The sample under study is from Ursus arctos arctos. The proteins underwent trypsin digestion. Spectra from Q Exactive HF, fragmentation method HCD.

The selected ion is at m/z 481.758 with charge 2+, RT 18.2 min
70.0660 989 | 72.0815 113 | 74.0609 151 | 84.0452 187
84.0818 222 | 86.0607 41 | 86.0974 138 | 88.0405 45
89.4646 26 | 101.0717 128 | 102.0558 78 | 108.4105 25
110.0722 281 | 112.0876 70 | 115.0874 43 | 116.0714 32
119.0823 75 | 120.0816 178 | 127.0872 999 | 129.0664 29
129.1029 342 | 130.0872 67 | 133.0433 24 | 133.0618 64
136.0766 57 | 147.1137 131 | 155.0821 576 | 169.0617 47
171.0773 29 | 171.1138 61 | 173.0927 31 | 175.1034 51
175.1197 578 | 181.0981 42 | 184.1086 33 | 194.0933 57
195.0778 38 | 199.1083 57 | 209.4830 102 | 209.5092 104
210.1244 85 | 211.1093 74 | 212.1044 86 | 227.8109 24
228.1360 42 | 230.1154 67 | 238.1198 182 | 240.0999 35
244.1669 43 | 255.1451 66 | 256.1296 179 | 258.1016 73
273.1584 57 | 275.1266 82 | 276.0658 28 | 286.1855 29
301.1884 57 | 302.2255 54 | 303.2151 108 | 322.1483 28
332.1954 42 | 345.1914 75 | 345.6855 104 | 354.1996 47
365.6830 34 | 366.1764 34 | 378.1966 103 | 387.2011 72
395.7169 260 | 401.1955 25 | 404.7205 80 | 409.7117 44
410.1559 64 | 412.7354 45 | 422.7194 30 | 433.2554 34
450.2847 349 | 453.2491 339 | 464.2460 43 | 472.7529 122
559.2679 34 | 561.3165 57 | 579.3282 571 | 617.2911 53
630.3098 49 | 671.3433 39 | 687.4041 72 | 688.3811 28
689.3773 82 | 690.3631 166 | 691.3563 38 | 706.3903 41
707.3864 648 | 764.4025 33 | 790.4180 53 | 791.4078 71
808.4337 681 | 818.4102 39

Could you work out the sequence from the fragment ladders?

The precursor ion at m/z 481.758 carries charge 2+, so its neutral mass is 961.501 Da.

y ladder from the C-terminus, baseline water + proton = 19.018:
y1 175.1197: +156.1019 = R
y2 303.2151: +128.0954 = K
y3 450.2847: +147.0696 = F
y4 579.3282: +129.0435 = E
y5 707.3864: +128.0582 = Q
y6 808.4337: +101.0473 = T
Last y -> MH+ (whole peptide): 154.08 = a gap that may be G + P (this step gives no order)

b series, reading in from the N-terminus, initial value a proton (1.007):
b2 155.0821: +154.0748 = a gap that may be G + P (this step gives no order)
b3 256.1296: +101.0475 = T

Combined: [gap 154.0748]TQEFKR. These steps give only the mass of each gap.

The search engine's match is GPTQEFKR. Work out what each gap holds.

The gap of 154.0748 is GP, calculated 154.074.
Total: 961.498 Da calculated, 961.501 Da from the precursor.

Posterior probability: 0.99
Fragment ions: y1 at 175.1197, y2 at 303.2151, y3 at 450.2847, y4 at 579.3282, y5 at 707.3864, y5++ at 354.1996, y6 at 808.4337, y6++ at 404.7205, y7++ at 453.2491, b2 at 155.0821, b3 at 256.1296, y2-NH3 at 286.1855, y3-NH3 at 433.2554, y4-H2O at 561.3165, y5-H2O at 689.3773, y5-NH3 at 690.3631, y5-H2O++ at 345.1914, y5-NH3++ at 345.6855, y6-H2O at 790.4180, y6-NH3 at 791.4078, y6-H2O++ at 395.7169, b3-H2O at 238.1198, b4-H2O at 366.1764, a2 at 127.0872, a3 at 228.1360, prec-H2O++ at 472.7529, internal PT-CO at 171.1138, internal PT-H2O at 181.0981, internal PT at 199.1083, internal TQ-H2O at 212.1044, internal TQ at 230.1154, imm. P at 70.0660, imm. T at 74.0609, imm. E-H2O at 84.0452, imm. K-NH3 at 84.0818, imm. Q at 101.0717, imm. E at 102.0558, imm. R-NH3 at 112.0876, imm. F at 120.0816